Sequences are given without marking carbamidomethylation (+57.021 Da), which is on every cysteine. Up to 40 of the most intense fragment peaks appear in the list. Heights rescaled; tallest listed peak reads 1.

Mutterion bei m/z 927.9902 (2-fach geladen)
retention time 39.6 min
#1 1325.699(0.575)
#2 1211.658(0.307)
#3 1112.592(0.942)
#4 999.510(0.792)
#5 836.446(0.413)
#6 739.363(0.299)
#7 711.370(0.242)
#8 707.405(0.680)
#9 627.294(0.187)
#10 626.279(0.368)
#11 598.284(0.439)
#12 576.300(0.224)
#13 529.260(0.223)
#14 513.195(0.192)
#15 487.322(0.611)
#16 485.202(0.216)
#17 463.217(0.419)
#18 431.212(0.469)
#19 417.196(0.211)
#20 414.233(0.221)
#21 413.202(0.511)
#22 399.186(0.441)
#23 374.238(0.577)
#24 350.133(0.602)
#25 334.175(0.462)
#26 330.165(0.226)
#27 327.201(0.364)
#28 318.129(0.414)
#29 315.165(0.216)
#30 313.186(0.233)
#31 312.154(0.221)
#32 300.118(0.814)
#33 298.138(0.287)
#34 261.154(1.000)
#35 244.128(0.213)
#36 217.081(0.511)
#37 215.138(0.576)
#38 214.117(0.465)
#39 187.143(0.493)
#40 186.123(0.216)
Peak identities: y2+ +NK 261.15 | y3+ +I 374.24 | y4+ +L 487.32 | y6+ +GY 707.41 | y7+ +E 836.45 | y8+ +Y 999.51 | y9+ +I 1112.59 | y10+ +V 1211.66 | y11+ +N 1325.70 | b2+ +IT 215.14 | b3+ +D 330.17 | b4+ +T 431.21 | y2-NH3+ 244.13 | b3-H2O+ 312.15 | b4-H2O+ 413.20 | b6-NH3+ 627.29 | a2+ 187.14 | int(VN-CO) 186.12 | int(VN) 214.12 | int(TD) 217.08 | int(TDT-H2O) 300.12 | int(VNV) 313.19 | int(TVN) 315.17 | int(TDT) 318.13 | int(NVI) 327.20 | int(GYL) 334.18 | int(YEG) 350.13 | int(TVNV) 414.23 | int(TDTV) 417.20 | int(IYEG) 463.22 | int(YEGY) 513.20
Peptide matches: {"ITDTVNVIYEGYLINK": "99%"}
Molecular formula: C85H135N19O27 | Calculated monoisotopic mass: 1853.9775 Da | Mass error: -6.3 ppm | Bond coverage: 12 of 15 | Organism: Flavobacterium johnsoniae | Residues whose order the peaks leave open: I1-T2, G11-Y12, N15-K16

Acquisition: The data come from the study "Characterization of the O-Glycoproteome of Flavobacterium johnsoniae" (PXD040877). This sample is of Flavobacterium johnsoniae UW101 origin. Enzyme used for proteolysis: trypsin. Acquired on Orbitrap Fusion Lumos.